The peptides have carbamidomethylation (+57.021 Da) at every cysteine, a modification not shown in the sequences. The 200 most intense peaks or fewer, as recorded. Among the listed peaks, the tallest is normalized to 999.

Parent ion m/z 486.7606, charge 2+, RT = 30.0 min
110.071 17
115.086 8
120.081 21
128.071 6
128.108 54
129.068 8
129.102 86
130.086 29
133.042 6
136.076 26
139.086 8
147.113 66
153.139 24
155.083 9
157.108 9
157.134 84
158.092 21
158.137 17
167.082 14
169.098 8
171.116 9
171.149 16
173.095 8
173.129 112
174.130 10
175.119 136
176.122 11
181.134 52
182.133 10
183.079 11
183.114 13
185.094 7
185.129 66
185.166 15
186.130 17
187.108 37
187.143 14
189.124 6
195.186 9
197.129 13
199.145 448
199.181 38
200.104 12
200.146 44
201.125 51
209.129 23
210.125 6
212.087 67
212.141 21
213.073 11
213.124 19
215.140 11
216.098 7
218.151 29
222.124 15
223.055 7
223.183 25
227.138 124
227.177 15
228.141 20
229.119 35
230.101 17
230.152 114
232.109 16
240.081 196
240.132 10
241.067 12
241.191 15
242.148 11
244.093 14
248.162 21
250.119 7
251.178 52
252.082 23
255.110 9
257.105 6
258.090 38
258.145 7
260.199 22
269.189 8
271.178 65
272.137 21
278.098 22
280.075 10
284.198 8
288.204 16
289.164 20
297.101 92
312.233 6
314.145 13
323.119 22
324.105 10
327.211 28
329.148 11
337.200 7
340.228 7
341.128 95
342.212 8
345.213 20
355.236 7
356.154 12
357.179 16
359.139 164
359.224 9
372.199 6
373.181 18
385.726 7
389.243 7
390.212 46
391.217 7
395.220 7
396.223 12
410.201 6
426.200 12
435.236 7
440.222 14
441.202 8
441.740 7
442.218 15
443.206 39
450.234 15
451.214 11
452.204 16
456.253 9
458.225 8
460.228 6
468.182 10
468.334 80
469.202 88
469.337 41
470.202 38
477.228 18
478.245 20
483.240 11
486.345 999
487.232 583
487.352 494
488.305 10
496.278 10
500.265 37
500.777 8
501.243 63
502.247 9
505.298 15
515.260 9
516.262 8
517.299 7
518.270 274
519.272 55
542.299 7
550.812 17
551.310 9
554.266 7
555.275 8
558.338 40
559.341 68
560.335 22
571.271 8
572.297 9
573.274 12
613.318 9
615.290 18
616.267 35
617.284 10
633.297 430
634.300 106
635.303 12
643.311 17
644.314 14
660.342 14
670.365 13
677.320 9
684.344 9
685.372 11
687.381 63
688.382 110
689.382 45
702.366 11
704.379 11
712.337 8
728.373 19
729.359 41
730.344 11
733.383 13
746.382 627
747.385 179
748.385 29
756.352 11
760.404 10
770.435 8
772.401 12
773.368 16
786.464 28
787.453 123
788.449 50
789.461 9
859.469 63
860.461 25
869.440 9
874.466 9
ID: [+42.0106]-ALLDQTNR
ID confidence: 0.99
Modifications: acetylation on the N-terminus | Elemental formula: C40H69N13O15 | Share of listed intensity explained: 35% | Bond coverage: 7 of 7 | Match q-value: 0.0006 | Precursor neutral mass: 971.507 Da | Residues whose order the peaks leave open: none
Matched peaks: y1 at 175.12 | y2 at 289.16 | y3 at 390.21 | y4 at 518.27 | y5 at 633.30 | y6 at 746.38 | y7 at 859.47 | b2 at 227.14 | b3 at 340.23 | y1-H2O at 157.11 | y1-NH3 at 158.09 | y2-NH3 at 272.14 | y3-H2O at 372.20 | y3-NH3 at 373.18 | y4-H2O at 500.27 | y4-NH3 at 501.24 | y5-H2O at 615.29 | y5-NH3 at 616.27 | y6-H2O at 728.37 | y6-NH3 at 729.36 | b2-H2O at 209.13 | a2 at 199.15 | a3 at 312.23 | precursor-NH3^2 at 478.25 | internal-LL-CO at 199.18 | internal-LD-CO at 201.13 | internal-TN at 216.10 | internal-LL at 227.18 | internal-LD at 229.12 | internal-DQ at 244.09 | internal-LDQ at 357.18 | internal-LDQT at 458.23 | y1 M+1 at 176.12 | a2 M+1 at 200.15 | b2 M+1 at 228.14 | y3 M+1 at 391.22 | y4-NH3 M+1 at 502.25 | y4 M+1 at 519.27 | y5 M+1 at 634.30 | y5 M+2 at 635.30 | y6 M+1 at 747.39 | y6 M+2 at 748.39

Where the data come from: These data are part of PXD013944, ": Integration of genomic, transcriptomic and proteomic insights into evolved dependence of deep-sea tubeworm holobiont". Sample details: organism: Paraescarpia echinospica with endosymbiont; material: trophosome; setting: deep-sea cold seep. Enzyme: trypsin. The measurements were made on LTQ Orbitrap.